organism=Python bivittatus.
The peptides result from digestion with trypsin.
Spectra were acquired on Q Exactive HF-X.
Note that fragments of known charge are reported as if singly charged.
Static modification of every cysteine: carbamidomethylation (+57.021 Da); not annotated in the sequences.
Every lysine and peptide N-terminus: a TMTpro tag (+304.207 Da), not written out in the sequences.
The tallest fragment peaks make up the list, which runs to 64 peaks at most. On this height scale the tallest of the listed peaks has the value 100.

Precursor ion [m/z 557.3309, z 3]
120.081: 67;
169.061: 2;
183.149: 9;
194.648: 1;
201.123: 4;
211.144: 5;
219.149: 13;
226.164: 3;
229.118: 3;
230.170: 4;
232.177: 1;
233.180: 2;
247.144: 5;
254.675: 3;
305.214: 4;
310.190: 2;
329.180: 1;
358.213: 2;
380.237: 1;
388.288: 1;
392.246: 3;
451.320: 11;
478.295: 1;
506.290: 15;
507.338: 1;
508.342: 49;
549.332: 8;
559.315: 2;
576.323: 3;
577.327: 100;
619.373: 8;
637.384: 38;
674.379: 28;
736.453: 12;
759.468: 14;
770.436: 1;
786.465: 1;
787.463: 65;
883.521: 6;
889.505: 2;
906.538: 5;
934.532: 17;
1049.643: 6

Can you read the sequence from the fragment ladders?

The precursor ion at m/z 557.3309 carries charge 3+, so its neutral mass is 1668.971 Da.

The y series goes from the C-terminus, and its starting value is water plus a proton (19.018):
y1 451.320: +432.302 = K(+304.21)
y2 508.342: +57.022 = G
y3 637.384: +129.042 = E
y4 736.453: +99.069 = V
y5 883.521: +147.068 = F
Last y ion to MH+: 786.46 = a stretch that the mass alone does not identify

In the b series, reading runs from the N-terminus and begins at a proton (1.007):
b1 392.246: +391.239 = S with the terminal +304.21
b2 506.290: +114.044 = N
b3 577.327: +71.037 = A
b4 674.379: +97.052 = P
b5 787.463: +113.084 = L/I
b6 934.532: +147.069 = F

SNAPIFVEGK, calculated mass 1668.970 Da, is the peptide that was matched. The ladders do not distinguish L from I.

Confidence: very strong, 99%
What each peak is: b3 at 577.33; Imm-F at 120.08; b5 at 787.46; y2 at 508.34; y3 at 637.38; b4 at 674.38; b6 at 934.53; b2 at 506.29; a5 at 759.47; internal-FV-CO at 219.15; y4 at 736.45; y1 at 451.32; internal-PI-CO at 183.15; y3-H2O at 619.37; a3 at 549.33; y5 at 883.52; a6 at 906.54; internal-PI at 211.14; internal-FV at 247.14; intact tag at 305.21; internal-VE-CO at 201.12; y1^2+ at 226.16; internal-VE at 229.12; y2^2+ at 254.68; b1 at 392.25; y3-H2O^2+ at 310.19; b3-H2O at 559.32; internal-PIF at 358.21; b5-NH3 at 770.44; a2 at 478.30